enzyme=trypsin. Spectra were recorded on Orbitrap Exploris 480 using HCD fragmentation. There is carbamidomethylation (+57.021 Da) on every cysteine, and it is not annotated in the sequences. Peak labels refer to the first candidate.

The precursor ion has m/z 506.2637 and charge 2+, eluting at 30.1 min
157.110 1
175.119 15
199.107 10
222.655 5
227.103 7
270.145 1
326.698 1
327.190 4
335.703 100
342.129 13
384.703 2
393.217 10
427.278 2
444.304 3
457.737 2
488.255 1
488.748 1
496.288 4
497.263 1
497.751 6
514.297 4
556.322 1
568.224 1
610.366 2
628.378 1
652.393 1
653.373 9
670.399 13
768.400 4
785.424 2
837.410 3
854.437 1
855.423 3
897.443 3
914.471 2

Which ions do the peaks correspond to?
175.119 = y1 +R | 444.304 = y3 +LR | 670.399 = y5 +PE | 335.703 = y5^2 | 785.424 = y6 +D | 393.217 = y6^2 | 914.471 = y7 +E | 457.737 = y7^2 | 227.103 = b2 +PE | 342.129 = b3 +D | 568.224 = b5 +PE | 837.410 = b7 +LR | 157.110 = y1-H2O | 427.278 = y3-NH3 | 556.322 = y4-NH3 | 652.393 = y5-H2O | 653.373 = y5-NH3 | 326.698 = y5-H2O^2 | 327.190 = y5-NH3^2 | 768.400 = y6-NH3 | 384.703 = y6-NH3^2 | 897.443 = y7-NH3 | 199.107 = a2 | 497.263 = p-H2O^2 | 497.751 = p-NH3^2 | 496.288 = internal-PELR

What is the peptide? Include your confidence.
PEDPELRR (confident, 99%)

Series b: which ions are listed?
b2, b3, b5 and b7.

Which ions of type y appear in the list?
y1, y3, y5, y6 and y7.